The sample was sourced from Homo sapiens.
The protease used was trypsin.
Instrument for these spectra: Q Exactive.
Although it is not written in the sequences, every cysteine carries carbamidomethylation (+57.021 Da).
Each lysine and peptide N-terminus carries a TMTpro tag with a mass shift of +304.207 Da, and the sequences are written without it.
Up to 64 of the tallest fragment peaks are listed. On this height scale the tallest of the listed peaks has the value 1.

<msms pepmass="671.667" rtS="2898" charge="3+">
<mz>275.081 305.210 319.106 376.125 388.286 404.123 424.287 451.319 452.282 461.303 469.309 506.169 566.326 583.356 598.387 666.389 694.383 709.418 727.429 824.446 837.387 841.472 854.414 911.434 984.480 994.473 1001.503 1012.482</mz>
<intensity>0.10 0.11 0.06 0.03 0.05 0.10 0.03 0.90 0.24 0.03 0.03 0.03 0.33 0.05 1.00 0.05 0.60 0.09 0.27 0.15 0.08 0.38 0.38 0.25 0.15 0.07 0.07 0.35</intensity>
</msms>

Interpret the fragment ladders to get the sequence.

With m/z 671.667 and charge 3+, the precursor has a neutral mass of 2011.979 Da.

y-ion ladder, read starting at the C-terminus, from H2O plus a proton (19.018):
y1 451.319: +432.301 = K(+304.21)
y2 598.387: +147.068 = F
y3 727.429: +129.042 = E
y4 841.472: +114.043 = N
y5 1001.503: +160.031 = C(+57.02)
Intact peptide (MH+) less the final y ion: 1011.48 = a stretch of undetermined residues

Beginning at a proton (1.007), read the b ions from the N-terminus:
b1 452.282: +451.275 = F with the terminal +304.21
b2 566.326: +114.044 = N
b3 694.383: +128.057 = Q
b4 854.414: +160.031 = C(+57.02)
b5 911.434: +57.020 = G
b6 1012.482: +101.048 = T

The matched sequence, FNQCGTCNEFK, has a theoretical mass of 2011.974 Da.

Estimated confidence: 99%
Peak annotations:
| m/z | ion |
|---|---|
| 275.08 | CN internal |
| 319.11 | CGT internal |
| 376.13 | TCN internal |
| 404.12 | CNE internal |
| 424.29 | a_1 |
| 451.32 | y_1 |
| 452.28 | b_1 |
| 566.33 | b_2 |
| 598.39 | y_2 |
| 666.39 | a_3 |
| 694.38 | b_3 |
| 709.42 | y_3-H2O |
| 727.43 | y_3 |
| 824.45 | y_4-NH3 |
| 837.39 | b_4-NH3 |
| 841.47 | y_4 |
| 854.41 | b_4 |
| 911.43 | b_5 |
| 984.48 | y_5-NH3 |
| 994.47 | b_6-H2O |
| 1001.50 | y_5 |
| 1012.48 | b_6 |